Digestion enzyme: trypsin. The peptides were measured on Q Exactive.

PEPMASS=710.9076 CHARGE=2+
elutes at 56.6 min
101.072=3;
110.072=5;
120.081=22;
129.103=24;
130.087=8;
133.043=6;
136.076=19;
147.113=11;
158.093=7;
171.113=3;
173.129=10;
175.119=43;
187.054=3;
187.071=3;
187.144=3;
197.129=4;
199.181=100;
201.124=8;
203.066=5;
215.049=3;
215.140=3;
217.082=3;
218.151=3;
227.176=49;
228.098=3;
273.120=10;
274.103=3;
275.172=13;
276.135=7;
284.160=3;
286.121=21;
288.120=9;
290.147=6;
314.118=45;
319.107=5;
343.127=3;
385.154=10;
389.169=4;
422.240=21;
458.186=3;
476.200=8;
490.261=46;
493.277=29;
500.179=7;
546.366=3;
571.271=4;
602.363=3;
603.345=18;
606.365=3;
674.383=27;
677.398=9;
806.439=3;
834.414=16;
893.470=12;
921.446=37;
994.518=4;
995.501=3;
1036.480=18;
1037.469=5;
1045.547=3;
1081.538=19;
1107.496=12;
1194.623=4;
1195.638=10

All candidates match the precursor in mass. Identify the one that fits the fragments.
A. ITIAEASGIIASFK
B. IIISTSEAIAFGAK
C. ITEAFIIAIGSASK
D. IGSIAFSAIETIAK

B, sequence IIISTSEAIAFGAK.

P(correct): 99%
Fragment matches: 147.113 y1+ | 218.151 y2+ | 275.172 y3+ | 422.240 y4+ | 493.277 y5+ | 606.365 y6+ | 677.398 y7+ | 806.439 y8+ | 893.470 y9+ | 994.518 y10+ | 1081.538 y11+ | 1194.623 y12+ | 227.176 b2+ | 129.103 y1-H2O+ | 130.087 y1-NH3+ | 201.124 y2-NH3+ | 199.181 a2+ | 276.135 int(AFG) | 288.120 int(SEA) | 389.169 int(TSEA) | 120.081 F immonium